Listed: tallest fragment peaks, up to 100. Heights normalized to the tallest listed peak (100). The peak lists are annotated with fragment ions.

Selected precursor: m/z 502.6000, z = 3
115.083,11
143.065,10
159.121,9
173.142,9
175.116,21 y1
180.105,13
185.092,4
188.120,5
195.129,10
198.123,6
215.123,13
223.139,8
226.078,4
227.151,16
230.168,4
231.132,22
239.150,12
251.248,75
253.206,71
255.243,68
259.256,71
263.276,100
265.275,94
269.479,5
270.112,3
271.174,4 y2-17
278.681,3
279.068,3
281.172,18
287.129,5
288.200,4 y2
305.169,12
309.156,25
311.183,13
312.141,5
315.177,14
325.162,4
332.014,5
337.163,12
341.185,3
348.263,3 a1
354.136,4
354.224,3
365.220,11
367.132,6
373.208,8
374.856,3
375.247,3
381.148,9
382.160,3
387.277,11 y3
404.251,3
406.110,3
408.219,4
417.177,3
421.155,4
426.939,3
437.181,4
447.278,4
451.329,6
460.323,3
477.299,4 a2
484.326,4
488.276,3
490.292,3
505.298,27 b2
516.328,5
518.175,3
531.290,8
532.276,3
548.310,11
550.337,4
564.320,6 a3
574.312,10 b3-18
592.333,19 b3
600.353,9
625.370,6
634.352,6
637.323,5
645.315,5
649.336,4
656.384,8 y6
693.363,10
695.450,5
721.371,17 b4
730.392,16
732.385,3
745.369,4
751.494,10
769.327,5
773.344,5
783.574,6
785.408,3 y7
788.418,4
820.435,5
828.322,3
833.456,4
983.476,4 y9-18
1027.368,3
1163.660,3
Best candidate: [TMTpro]-AESEEGPDVLR (prob. 90%)
Modifications: a TMTpro tag on the N-terminus | Calculated monoisotopic mass: 1504.7694 Da | Precursor mass error: +5.8 ppm | Intensity explained: 12% | Cleavages seen: 7 of 10 | Residues the ladder does not order: A1-E2, G6-D8

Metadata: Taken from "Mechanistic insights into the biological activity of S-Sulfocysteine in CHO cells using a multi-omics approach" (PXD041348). Biological source: Cricetulus griseus. Sample conditions: run type: fraction series; strain: CHO-K1 GS; material: cells; extract: tryptic peptides, high pH reversed-phase fraction; fraction: fraction 1. Protease used: trypsin. The instrument in this experiment was timsTOF Pro.